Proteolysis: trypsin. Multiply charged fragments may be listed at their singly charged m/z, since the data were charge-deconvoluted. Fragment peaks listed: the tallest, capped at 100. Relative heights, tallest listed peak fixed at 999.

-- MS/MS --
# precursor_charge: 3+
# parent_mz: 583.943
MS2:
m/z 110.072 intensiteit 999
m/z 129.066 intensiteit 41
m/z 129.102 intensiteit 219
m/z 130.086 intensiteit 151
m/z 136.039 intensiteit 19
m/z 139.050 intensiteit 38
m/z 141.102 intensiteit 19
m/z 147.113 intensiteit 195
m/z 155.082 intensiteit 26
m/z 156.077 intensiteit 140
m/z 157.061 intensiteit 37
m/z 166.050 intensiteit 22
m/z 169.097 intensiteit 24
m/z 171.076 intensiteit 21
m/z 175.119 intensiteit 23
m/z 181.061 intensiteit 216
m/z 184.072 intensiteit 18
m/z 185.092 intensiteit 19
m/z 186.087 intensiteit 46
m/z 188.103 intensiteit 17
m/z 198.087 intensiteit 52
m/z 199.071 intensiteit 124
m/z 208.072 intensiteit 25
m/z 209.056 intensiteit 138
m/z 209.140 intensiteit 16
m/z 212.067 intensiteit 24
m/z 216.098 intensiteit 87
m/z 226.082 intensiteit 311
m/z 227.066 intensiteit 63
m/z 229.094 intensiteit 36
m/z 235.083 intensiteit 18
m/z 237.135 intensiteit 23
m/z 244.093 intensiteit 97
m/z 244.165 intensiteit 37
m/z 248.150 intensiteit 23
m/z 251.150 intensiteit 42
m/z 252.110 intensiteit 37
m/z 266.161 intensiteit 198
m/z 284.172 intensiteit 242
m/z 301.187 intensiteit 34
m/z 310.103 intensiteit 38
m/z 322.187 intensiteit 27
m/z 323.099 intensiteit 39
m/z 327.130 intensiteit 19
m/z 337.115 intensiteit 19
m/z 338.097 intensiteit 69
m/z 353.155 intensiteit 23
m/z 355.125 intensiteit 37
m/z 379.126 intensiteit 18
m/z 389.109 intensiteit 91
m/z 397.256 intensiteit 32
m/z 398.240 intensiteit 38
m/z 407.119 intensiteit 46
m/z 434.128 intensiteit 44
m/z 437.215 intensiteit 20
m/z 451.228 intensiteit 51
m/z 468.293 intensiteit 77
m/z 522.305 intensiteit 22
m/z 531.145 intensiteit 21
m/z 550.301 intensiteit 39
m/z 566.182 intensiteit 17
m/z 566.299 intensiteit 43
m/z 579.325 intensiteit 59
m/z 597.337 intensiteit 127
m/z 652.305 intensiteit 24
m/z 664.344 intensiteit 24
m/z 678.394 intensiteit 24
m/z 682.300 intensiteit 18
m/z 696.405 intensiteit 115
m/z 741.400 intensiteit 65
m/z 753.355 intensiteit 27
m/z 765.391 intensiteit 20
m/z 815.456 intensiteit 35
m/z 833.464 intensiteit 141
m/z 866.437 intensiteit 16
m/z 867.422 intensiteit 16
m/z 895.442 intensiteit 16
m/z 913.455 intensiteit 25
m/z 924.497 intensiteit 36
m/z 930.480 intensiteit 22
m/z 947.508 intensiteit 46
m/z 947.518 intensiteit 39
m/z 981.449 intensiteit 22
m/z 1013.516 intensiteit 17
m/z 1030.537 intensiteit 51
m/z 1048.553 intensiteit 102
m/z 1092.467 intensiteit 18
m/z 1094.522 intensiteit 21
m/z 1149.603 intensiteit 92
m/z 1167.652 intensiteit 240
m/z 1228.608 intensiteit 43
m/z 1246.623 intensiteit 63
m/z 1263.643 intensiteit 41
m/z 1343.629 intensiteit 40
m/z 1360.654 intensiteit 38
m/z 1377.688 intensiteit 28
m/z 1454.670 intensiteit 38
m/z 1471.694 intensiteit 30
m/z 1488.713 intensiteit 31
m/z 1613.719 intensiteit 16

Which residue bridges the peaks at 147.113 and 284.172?
The observed gap, 137.059, agrees with the residue mass of histidine (H), 137.059.

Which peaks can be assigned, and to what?
147.113 y1 +K, 284.172 y2 +H, 397.256 y3 +L, 468.293 y4 +A, 597.337 y5 +E, 696.405 y6 +V, 833.464 y7 +H, 947.508 y8 +N, 1048.553 y9 +T, 1149.603 y10 +T, 1263.643 y11 +N, 1377.688 y12 +N, 244.093 b2 +EN, 129.102 y1-H2O, 130.086 y1-NH3, 266.161 y2-H2O, 579.325 y5-H2O, 678.394 y6-H2O, 815.456 y7-H2O, 930.480 y8-NH3, 1030.537 y9-H2O, 566.299 y10-H2O(2+), 1246.623 y11-NH3, 1360.654 y12-NH3, 1488.713 y13-H2O, 226.082 b2-H2O, 227.066 b2-NH3, 355.125 b3-H2O, 216.098 a2, 209.140 int. HV-CO, 229.094 int. NN, 237.135 int. HV, 251.150 int. LH, 252.110 int. NH, 322.187 int. ALH, 353.155 int. TNH, 437.215 int. HVEA, 451.228 int. EALH, 110.072 imm(H)

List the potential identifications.
ENENNTTNHVEALHK
Probability correct: 0.99